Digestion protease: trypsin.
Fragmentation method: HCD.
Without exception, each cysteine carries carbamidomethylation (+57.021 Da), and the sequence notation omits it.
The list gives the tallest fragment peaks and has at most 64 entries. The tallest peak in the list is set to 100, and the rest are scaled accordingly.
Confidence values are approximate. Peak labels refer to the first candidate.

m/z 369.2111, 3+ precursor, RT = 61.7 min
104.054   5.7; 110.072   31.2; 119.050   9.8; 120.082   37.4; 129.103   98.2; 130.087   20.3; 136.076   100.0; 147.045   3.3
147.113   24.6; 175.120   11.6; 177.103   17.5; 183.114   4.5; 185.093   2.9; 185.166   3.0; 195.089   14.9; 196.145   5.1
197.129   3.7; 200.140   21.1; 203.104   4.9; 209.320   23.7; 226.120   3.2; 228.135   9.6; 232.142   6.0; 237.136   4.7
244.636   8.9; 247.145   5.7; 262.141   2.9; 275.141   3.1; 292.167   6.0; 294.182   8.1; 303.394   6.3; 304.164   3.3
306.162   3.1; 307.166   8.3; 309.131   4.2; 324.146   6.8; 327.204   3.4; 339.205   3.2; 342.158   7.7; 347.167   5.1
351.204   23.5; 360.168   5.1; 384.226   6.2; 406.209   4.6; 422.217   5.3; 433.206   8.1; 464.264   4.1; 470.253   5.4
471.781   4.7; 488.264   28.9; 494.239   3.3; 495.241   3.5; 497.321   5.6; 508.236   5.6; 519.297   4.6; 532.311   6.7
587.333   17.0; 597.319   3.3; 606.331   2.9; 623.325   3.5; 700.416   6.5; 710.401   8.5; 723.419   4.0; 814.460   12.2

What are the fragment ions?
110.072 [H immonium]; 120.082 [F immonium]; 129.103 [y1-H2O]; 130.087 [y1-NH3]; 136.076 [Y immonium]; 147.113 [y1]; 195.089 [internal-HG]; 200.140 [internal-NL-CO]; 228.135 [internal-NL]; 237.136 [internal-VH]; 244.636 [y4^2+]; 275.141 [b2-NH3]; 292.167 [b2]; 294.182 [y2]; 327.204 [internal-NLV]; 342.158 [internal-HGF]; 351.204 [y3]; 406.209 [b3]; 464.264 [internal-NLVH]; 470.253 [y4-H2O]; 471.781 [y8^2+]; 488.264 [y4]; 519.297 [b4]; 587.333 [y5]; 700.416 [y6]; 814.460 [y7]

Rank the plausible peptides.
YKNLVHGFK
Chance of being right: 99%

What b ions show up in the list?
b2, b3 and b4.

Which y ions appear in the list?
y1, y2, y3, y4, y5, y6, y7 and y8.